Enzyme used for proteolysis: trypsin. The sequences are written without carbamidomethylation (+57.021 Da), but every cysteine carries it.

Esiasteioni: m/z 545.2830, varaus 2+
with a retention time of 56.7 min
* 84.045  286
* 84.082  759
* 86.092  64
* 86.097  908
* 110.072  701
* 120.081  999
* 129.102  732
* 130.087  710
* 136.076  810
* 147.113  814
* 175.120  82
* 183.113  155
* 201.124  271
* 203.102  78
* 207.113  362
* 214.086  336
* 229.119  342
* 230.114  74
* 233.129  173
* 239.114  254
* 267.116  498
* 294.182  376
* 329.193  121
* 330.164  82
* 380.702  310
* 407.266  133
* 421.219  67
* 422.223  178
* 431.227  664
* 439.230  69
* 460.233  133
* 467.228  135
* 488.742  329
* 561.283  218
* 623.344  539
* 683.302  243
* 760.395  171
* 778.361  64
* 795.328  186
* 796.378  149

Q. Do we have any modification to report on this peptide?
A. No, none to report.

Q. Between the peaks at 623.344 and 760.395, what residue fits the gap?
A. The gap is 137.051, which matches histidine (H), residue mass 137.059.

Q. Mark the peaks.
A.
- y1 +K, 147.113
- y2 +F, 294.182
- y3 +L, 407.266
- y5 +SE, 623.344
- y6 +H, 760.395
- y6(2+), 380.702
- y7(2+) +T, 431.227
- y8(2+) +D, 488.742
- b2 +LD, 229.119
- b3 +T, 330.164
- b4 +H, 467.228
- b6 +SE, 683.302
- b7 +L, 796.378
- y1-H2O, 129.102
- y1-NH3, 130.087
- y7-H2O(2+), 422.223
- a2, 201.124
- a4, 439.230
- int TH, 239.114
- imm(E-H2O), 84.045
- imm(K-NH3), 84.082
- imm(L/I), 86.097
- imm(H), 110.072
- imm(F), 120.081

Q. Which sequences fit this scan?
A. LDTHSELFK
P(correct): 99%